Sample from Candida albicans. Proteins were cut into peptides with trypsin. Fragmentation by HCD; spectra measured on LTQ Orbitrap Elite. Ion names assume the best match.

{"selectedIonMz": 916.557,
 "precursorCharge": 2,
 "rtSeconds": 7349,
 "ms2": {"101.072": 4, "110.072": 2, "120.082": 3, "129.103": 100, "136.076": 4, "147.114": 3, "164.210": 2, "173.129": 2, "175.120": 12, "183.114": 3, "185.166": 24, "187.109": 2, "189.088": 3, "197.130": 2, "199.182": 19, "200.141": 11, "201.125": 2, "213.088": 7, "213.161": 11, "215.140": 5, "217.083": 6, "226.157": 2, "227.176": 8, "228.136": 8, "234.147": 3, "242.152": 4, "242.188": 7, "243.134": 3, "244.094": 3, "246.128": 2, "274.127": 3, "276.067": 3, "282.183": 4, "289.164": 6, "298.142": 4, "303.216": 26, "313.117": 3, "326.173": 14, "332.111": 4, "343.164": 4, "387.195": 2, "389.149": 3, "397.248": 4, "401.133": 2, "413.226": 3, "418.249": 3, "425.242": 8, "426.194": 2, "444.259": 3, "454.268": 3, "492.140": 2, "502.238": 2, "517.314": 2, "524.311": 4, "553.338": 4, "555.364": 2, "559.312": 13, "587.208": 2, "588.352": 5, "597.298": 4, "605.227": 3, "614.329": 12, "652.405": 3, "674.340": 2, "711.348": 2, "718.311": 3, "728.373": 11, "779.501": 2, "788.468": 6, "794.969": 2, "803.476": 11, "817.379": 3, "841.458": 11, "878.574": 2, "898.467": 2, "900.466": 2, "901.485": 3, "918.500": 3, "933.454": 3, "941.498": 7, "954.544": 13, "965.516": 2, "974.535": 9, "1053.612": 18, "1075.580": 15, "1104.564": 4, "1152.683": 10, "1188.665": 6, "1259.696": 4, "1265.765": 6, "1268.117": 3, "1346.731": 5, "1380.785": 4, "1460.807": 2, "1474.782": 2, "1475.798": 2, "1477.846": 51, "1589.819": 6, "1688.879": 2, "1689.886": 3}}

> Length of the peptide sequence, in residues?
16 residues long.

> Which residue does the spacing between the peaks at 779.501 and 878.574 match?
The difference is 99.073, which corresponds to valine (V), residue mass 99.068.

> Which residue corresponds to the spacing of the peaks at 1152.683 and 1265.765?
Here the gap is 113.082, a match for leucine or isoleucine (L/I) with its residue mass of 113.084.

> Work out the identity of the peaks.
y1 +R = 175.12; y2 +N = 289.16; y5 +PVE = 614.33; y6 +N = 728.37; y7 +L = 841.46; y8 +L = 954.54; y9 +V = 1053.61; y10 +V = 1152.68; y11 +L = 1265.77; y12 +D = 1380.79; y13 +P = 1477.85; y14²⁺ +K = 803.48; b2 +II = 227.18; b7 = 779.50; b8 +V = 878.57; y5-NH3 = 597.30; y6-NH3 = 711.35; y13-NH3 = 1460.81; y14-NH3²⁺ = 794.97; a2 = 199.18; internal PDL = 326.17; internal VEN = 343.16; internal PDLV = 425.24; internal IKPD = 454.27; internal PDLVV = 524.31

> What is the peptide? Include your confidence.
* IIKPDLVVLLNPVENR (confidence 99%)

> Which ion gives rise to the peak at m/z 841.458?
The peak at m/z 841.458 is assigned to y7, which represents the last 7 residues (LNPVENR), charge 1+.